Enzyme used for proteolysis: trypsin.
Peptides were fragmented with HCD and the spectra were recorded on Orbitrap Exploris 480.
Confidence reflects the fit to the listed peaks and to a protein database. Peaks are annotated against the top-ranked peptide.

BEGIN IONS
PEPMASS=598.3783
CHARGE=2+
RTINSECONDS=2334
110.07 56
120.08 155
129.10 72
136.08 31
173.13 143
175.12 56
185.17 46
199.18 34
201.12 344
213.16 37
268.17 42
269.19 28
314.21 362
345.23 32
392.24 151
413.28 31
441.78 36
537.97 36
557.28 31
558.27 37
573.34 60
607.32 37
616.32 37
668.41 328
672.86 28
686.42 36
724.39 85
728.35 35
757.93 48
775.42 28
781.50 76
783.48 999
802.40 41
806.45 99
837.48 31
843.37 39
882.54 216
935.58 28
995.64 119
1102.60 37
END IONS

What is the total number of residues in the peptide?
It contains 11 residues.

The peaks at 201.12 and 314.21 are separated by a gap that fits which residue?
The spacing comes out at 113.09. That corresponds to leucine or isoleucine (L/I), residue mass 113.08.

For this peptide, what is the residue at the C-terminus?
Arginine, i.e. R.

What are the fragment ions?
a2	173.13
y1	175.12
IV-28 internal	185.17
b2	201.12
IV internal	213.16
b3	314.21
y3	345.23
y7^2+	392.24
b4	413.28
y8^2+	441.78
y5	573.34
y6-18	668.41
y6	686.42
y7	783.48
y8	882.54
y9	995.64

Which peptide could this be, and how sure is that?
#1 SLIVPLVEGLR: high
Probable co-eluting peptide: RLVLADIPGLIEGAHLGQGLGHR/4 at m/z 598.85, with y7 724.39, b7 781.50, y8 837.48, y11 1102.60